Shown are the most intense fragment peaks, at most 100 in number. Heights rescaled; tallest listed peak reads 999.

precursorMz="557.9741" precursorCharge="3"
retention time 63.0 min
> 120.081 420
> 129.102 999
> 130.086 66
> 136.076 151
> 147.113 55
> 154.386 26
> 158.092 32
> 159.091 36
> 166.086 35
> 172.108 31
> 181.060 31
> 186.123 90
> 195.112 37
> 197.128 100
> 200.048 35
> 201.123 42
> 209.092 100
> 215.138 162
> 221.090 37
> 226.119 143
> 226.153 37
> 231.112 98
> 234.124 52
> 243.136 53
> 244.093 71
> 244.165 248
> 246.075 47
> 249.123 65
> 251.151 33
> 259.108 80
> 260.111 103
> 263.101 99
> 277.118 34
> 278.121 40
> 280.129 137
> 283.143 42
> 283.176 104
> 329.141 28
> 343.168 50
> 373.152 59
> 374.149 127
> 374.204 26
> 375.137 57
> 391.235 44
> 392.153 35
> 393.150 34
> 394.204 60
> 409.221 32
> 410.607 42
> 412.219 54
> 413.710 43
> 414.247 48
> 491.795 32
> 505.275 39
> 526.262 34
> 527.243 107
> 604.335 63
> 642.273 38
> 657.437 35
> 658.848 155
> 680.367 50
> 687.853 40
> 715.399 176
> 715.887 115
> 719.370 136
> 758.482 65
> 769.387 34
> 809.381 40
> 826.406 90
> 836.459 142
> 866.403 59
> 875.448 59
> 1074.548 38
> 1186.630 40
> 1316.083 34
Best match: ELIGREVGVDVNFPK
Confidence: near certain
Elemental formula: C75H122N20O23 | Theoretical neutral mass: 1670.8992 Da | Share of listed intensity explained: 46% | Neutral mass: 1670.900 Da
Ions assigned: 129.10: y1-H2O; 120.08: imm. F; 244.17: y2; 715.40: y13^2; 215.14: a2; 658.85: y12^2; 836.46: b8-H2O; 719.37: y6; 130.09: y1-NH3; 604.34: y5; 875.45: y8; 147.11: y1; 243.14: b2; 680.37: b6-H2O; 391.24: y3; 505.28: y4; 226.15: y2-H2O; 374.20: y3-NH3

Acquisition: Sample organism: Mus musculus. Sample conditions: strain: NRAS-mutated mouse melanoma cells; material: cultured melanoma cells; medium: HAM F-12 with 10% fetal bovine serum; extract: anti-ARAF immunoprecipitation, on-bead tryptic digest. Digestion of the proteins employed trypsin. Acquired on Q Exactive HF-X with HCD.